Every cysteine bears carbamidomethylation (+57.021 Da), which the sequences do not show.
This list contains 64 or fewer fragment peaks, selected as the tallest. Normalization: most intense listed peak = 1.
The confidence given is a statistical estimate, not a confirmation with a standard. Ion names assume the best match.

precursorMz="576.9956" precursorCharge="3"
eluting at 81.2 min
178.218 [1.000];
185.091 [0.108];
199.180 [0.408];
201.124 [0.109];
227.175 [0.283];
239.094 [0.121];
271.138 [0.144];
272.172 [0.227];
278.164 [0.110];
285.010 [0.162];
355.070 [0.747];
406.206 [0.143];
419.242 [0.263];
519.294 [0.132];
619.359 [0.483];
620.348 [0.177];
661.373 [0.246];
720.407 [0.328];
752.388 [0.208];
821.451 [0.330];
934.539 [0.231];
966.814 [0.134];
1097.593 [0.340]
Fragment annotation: 272.17 = y2 +PR, 419.24 = y3 +F, 619.36 = y5 +SL, 720.41 = y6 +T, 821.45 = y7 +T, 934.54 = y8 +L, 1097.59 = y9 +Y, 227.18 = b2 +IL, 661.37 = y10-H2O^2+, 199.18 = a2, 201.12 = int. SL, 406.21 = int. YK(gg), 519.29 = int. LYK(gg)
ID: ILYK(gg)YLTTSLFPR [0.99]
Modified residues: a diglycine remnant of ubiquitin on K4
Calculated mass: 1727.9610 Da
Mass error: +2.3 ppm
Bonds covered: 8 of 12
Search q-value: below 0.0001
From protein: Vacuolar fusion protein CCZ1 homolog (CCZ1, P86791)
Location: 243-255

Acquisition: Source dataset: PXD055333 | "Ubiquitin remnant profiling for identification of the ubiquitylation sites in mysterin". Origin (species): Homo sapiens. The sample: strain: HEK293T; material: cells; genotype: mysterin wild type overexpression; extract: K-ε-GG ubiquitin remnant peptide enrichment. The proteins had been digested by trypsin. Mass spectrometer Orbitrap Fusion Lumos, fragmentation HCD.